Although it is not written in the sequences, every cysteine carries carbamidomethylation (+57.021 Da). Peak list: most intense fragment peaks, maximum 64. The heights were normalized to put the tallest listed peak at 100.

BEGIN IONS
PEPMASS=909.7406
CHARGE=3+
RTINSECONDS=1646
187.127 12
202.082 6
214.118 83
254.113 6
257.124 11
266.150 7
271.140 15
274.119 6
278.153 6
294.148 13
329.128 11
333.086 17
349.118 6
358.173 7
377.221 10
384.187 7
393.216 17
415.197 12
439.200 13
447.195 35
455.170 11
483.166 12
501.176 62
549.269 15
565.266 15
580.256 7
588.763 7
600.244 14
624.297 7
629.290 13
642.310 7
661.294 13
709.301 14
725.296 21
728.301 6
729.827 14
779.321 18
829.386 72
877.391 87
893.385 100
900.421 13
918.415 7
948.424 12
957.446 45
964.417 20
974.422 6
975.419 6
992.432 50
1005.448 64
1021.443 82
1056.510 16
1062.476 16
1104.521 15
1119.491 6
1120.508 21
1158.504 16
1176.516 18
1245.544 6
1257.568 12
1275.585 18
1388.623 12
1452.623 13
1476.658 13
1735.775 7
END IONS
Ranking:
1) NVGSFEKDDPSVGSGMVGAPACGDVM(+15.99)K: very likely, 95%
2) NVGSFEKDDPSVGSGM(+15.99)VGAPACGDVMK: long shot, 5%
Positional isomers that this scan does not fully resolve.
Chemical formula: C112H179N31O42S3; Monoisotopic mass: 2726.1986 Da; Protein match: Iron-sulfur cluster assembly scaffold protein IscU (VSAL_I0718, B6EGX6); Residues: 16-42
Fragment matches, taking the likeliest candidate:
ion	m/z
int. GSG	202.082
b_2	214.118
b_3-NH3	254.113
b_3	271.140
y_2	294.148
int. PAC	329.128
int. CGD	333.086
b_4	358.173
y_3	393.216
y_8-CH4SO++	415.197
y_8++	447.195
int. PACGD	501.176
y_5	565.266
b_11++	588.763
int. PACGDV	600.244
b_12-H2O++	629.290
y_6-CH4SO	661.294
y_6	725.296
b_15-H2O++	729.827
y_8-CH4SO	829.386
y_8	893.385
y_9-CH4SO	900.421
b_20-H2O++	957.446
y_9	964.417
b_9-H2O	974.422
b_9-H2O 13C	975.419
b_9	992.432
y_10	1021.443
y_11-CH4SO	1056.510
y_11	1120.508
b_11-H2O	1158.504
b_11	1176.516
b_12	1275.585
y_15-CH4SO	1388.623
y_15	1452.623
b_15	1476.658
y_18	1735.775

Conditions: Sample: Aliivibrio salmonicida LFI1238. Experimental condition: strain: LFI1238; medium: minimal medium with 1% beta-chitin as sole carbon source; time: mid-exponential phase. Proteins were cut into peptides with trypsin. Acquisition: HCD on Q Exactive.